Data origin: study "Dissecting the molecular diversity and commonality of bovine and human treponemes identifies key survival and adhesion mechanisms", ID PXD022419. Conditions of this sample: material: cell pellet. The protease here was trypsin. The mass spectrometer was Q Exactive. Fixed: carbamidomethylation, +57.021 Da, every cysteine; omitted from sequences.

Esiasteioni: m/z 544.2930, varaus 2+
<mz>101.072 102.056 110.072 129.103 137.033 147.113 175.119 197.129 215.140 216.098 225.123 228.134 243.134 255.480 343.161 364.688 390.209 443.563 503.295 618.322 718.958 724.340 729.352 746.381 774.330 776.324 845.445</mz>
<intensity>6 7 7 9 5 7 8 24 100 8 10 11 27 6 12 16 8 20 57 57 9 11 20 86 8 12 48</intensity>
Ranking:
  ELVQDINTR: confident
Mods: none; Intensity explained: 80%; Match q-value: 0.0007; Measured neutral mass: 1086.571 Da; Order not fixed by the main ion series: E1-L2, N7-T8
Ions assigned: [(175.119, "y1"), (390.209, "y3"), (503.295, "y4"), (618.322, "y5"), (746.381, "y6"), (845.445, "y7"), (243.134, "b2"), (729.352, "y6-NH3"), (364.688, "y6-H2O^2"), (225.123, "b2-H2O"), (102.056, "a1"), (215.140, "a2"), (216.098, "internal-NT"), (228.134, "internal-VQ"), (343.161, "internal-VQD"), (101.072, "Q immonium")]